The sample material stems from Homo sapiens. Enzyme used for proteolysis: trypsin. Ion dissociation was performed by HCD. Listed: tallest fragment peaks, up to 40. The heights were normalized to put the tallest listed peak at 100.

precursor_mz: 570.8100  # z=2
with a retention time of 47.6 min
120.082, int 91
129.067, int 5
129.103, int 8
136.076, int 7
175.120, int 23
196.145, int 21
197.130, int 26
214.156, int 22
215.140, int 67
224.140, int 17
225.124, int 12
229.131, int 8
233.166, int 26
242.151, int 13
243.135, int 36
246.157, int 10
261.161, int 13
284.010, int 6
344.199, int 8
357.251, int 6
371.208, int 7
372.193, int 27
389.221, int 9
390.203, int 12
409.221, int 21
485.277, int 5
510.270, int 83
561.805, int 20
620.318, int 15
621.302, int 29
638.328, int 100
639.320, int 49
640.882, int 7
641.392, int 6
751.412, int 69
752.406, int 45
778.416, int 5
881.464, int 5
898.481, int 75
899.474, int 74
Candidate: Q[Deamidated]LFLQTYAR
Confidence in the match: 80%
Other contenders: QLFLQTYAR at M+1 - 15%
Protein match: Coatomer subunit alpha (COPA, P53621)
Matched peaks (best match): y1 (175.120), y2 (246.157), y3 (409.221), y4 (510.270), y5 (638.328), y6 (751.412), y7 (898.481), b2 (243.135), b3 (390.203), y2-NH3 (229.131), y5-H2O (620.318), y5-NH3 (621.302), b2-H2O (225.124), b3-H2O (372.193), b4-H2O (485.277), a2 (215.140), parent-H2O^2 (561.805), internal LQ-CO (214.156), internal LF-CO (233.166), internal LQ (242.151), internal LF (261.161), internal FLQ (389.221), imm. F (120.082), imm. Y (136.076)